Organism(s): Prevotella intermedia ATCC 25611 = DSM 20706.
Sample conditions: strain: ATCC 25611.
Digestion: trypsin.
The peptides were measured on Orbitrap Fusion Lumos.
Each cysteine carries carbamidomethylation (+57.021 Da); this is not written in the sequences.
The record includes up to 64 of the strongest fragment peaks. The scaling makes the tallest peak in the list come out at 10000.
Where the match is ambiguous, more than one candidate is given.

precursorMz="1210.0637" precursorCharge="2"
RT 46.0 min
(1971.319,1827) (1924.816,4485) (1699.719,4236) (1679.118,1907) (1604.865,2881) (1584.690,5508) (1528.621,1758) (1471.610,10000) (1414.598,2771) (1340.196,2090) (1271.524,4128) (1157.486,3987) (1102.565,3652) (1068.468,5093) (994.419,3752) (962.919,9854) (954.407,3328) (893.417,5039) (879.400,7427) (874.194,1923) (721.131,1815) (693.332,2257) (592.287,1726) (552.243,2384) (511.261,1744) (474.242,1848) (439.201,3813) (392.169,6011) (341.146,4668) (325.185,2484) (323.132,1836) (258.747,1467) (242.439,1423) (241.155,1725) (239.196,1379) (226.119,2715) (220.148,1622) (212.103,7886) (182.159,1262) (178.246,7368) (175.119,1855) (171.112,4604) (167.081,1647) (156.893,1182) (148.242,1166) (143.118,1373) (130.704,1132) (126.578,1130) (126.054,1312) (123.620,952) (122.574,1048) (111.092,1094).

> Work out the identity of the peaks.
y1 +R = 175.119, y3 +GC = 392.169, y5 +SI = 592.287, y6 +T = 693.332, y8 +GE = 879.400, y9 +D = 994.419, y10 +Y = 1157.486, y11 +N = 1271.524, y12 +E[Methyl] = 1414.598, y13 +G = 1471.610, y14 +L = 1584.690, y15 +D = 1699.719, y17 +PQ = 1924.816, y17++ = 962.919, y19++ +PN = 1068.468, b2 +AV = 171.112, y17-NH3++ = 954.407, a2 = 143.118, PN internal = 212.103, PQ internal = 226.119, LPN internal = 325.185, PQD internal = 341.146, PNPQD internal = 552.243

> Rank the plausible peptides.
AVLPNPQDLGE[Methyl]NYDGETSIGCR
Conf.: very likely

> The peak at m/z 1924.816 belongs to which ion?
m/z 1924.816 is y17: the last 17 residues (PQDLGENYDGETSIGCR), charge 1+.

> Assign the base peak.
Identity of m/z 1471.610: y13 - the last 13 residues (GENYDGETSIGCR), charge 1+.

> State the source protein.
Carboxynorspermidine dehydrogenase, putative (CLI71_03135, A0A0H5BM38), residues 302 to 323; it is shared, with other genes numbering 6.

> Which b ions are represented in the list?
b2.